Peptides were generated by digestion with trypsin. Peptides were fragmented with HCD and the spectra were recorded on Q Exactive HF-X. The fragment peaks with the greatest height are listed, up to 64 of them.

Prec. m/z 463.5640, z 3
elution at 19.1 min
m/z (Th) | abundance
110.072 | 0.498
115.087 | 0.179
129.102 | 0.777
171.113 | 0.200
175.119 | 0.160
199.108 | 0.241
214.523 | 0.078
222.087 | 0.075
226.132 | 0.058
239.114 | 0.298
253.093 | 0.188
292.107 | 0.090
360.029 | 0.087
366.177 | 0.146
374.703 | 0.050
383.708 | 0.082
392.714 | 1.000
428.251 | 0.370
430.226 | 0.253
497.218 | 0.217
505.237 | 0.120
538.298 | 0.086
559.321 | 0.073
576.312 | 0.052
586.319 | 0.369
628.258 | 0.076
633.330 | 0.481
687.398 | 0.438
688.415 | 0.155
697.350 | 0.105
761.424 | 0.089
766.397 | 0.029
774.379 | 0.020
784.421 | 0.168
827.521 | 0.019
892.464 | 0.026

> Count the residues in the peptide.
The peptide is 12 residues long.

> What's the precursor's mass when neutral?
The expression (m/z − 1.00728) × 3 evaluates to 1387.670 Da.

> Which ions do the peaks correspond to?
576.312 (y5) | 633.330 (y6 +G) | 761.424 (y7 +K) | 892.464 (y8 +M) | 253.093 (b2 +HD) | 366.177 (b3 +L) | 497.218 (b4 +M) | 628.258 (b5 +M) | 129.102 (y1-H2O) | 110.072 (Imm-H)

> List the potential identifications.
  HDLMMKGEGSRK (99%)

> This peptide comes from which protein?
Cleavage and polyadenylation specificity factor subunit 2 (Cpsf2, O35218), residues 439 to 450.

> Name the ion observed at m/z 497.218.
Identity of m/z 497.218: b4 - the first 4 residues (HDLM), charge 1+.

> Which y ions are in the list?
y5, y6, y7 and y8.